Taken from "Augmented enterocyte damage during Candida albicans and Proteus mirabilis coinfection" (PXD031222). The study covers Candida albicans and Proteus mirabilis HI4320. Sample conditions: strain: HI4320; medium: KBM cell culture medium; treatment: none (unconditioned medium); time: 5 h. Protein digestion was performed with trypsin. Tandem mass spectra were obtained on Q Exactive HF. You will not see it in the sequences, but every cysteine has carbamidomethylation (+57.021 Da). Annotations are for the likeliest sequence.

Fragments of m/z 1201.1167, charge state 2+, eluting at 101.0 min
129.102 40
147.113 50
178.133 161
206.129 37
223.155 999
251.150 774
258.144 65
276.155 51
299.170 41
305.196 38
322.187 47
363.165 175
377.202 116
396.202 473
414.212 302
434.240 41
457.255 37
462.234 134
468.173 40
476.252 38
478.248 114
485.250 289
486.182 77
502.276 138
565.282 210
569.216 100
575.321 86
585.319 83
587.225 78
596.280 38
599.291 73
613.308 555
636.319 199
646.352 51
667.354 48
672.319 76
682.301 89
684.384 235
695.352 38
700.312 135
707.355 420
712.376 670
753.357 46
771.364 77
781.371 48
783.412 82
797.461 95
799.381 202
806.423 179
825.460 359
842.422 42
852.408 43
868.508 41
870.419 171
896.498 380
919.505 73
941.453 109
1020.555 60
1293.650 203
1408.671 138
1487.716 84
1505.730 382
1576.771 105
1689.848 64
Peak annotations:
147.113: y1 +K
276.155: y2 +E
377.202: y3 +T
478.248: y4 +T
565.282: y5 +S
636.319: y6 +A
707.355: y7 +A
806.423: y8 +V
919.505: y9 +L
1020.555: y10 +T
1293.650: y13 +GSE
1408.671: y14 +N(+0.98)
1505.730: y15 +P
1576.771: y16 +A
1689.848: y17 +I
251.150: b2 +HI
414.212: b3 +Y
485.250: b4 +A
613.308: b5 +Q
712.376: b6 +V
825.460: b7 +I
896.498: b8 +A
129.102: y1-H2O
258.144: y2-H2O
1487.716: y15-H2O
396.202: b3-H2O
596.280: b5-NH3
695.352: b6-NH3
223.155: a2
457.255: a4
684.384: a6
797.461: a7
868.508: a8
299.170: int. AQV
363.165: int. YAQ
462.234: int. YAQV
476.252: int. IYAQ
486.182: int. PN(+0.98)GSE
587.225: int. PN(+0.98)GSET
Putative peptide: HIYAQVIAPN(+0.98)GSETLVAASTTEK
Probability correct: 99%
Elemental formula: C105H169N27O37
Calculated mass: 2400.2173 Da
Precursor mass error: +0.7 ppm
Matched intensity: 80%
Bonds covered: 19 of 22
Protein: Large ribosomal subunit protein uL18 (rplR, B4F1K0)
Protein positions: 34-56
Neutral mass: 2400.219 Da
Order not shown by the fragments: H1-I2, G11-E13